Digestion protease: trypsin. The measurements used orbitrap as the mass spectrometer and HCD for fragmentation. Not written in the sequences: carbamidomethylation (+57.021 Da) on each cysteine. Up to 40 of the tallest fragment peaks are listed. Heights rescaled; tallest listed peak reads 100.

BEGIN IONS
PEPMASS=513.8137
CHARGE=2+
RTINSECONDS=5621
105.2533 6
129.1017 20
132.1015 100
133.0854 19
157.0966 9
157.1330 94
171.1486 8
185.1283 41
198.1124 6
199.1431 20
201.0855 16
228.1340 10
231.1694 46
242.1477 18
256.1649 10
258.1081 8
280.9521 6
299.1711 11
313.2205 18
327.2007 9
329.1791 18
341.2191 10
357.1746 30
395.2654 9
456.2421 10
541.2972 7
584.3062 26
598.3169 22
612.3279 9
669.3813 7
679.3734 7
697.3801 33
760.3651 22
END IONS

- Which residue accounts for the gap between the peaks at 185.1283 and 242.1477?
  With a residue mass of 57.0215, glycine (G) matches the gap of 57.0194.

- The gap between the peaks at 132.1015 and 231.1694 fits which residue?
  Delta = 99.0679; match: valine (V) (residue mass 99.0684).

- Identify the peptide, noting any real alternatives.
  AIGVAEGVVVI
Confidence in the match: 0.99

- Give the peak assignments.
  129.1017 internal GV-CO, 132.1015 y1, 157.0966 internal GV, 157.1330 a2, 171.1486 internal VV-CO, 185.1283 b2, 199.1431 internal VV, 201.0855 internal AE, 228.1340 internal GVA, 231.1694 y2, 242.1477 b3, 256.1649 internal GVV, 258.1081 internal AEG, 313.2205 a4, 341.2191 b4, 357.1746 internal GVAE, 541.2972 b6, 598.3169 b7, 679.3734 b8-H2O, 697.3801 b8

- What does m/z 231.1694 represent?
  Identity of m/z 231.1694: y2 - the last 2 residues (VI), charge 1+.

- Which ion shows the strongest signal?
  The ion y1 accounts for m/z 132.1015: the last residue (I), charge 1+.

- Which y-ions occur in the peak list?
  y1 and y2.

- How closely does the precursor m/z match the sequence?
  Since the calculated m/z is 513.8133, the error works out to +0.7 ppm.